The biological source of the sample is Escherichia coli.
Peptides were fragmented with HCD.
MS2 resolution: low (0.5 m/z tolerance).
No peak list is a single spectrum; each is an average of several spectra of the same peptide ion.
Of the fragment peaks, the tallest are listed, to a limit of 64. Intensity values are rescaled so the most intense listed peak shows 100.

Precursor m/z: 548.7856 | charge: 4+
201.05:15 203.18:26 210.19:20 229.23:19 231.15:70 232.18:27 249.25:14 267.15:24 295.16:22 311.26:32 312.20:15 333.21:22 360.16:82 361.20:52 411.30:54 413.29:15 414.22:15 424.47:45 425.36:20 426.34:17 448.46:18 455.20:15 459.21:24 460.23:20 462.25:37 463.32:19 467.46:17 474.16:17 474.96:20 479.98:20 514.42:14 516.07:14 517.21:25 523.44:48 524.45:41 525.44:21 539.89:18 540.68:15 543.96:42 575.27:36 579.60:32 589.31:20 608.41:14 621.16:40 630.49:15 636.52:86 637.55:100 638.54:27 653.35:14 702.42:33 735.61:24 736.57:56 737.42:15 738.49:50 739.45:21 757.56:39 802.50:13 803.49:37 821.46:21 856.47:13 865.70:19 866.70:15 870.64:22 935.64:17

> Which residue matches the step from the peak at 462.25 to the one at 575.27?
Delta = 113.02; match: leucine or isoleucine (L/I) (residue mass 113.08).

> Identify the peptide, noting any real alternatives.
SNHHGALIQAGATPVYLEASR (almost certain, 99%)

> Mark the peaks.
{"267.15": "b5 2+", "311.26": "a3", "333.21": "y3", "459.21": "b4-NH3", "462.25": "y4", "543.96": "b11 2+", "575.27": "y5", "579.60": "b12 2+", "702.42": "y20 3+", "738.49": "y6 or y14 2+"}

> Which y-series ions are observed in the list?
y3, y4, y5 and y20.

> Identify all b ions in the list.
b5, b11 and b12.

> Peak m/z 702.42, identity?
For m/z 702.42, the assignment is y20 3+: the last 20 residues (NHHGALIQAGATPVYLEASR), charge 3+.

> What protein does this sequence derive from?
Constitutive ornithine decarboxylase (speC, P21169), residues 218 to 238.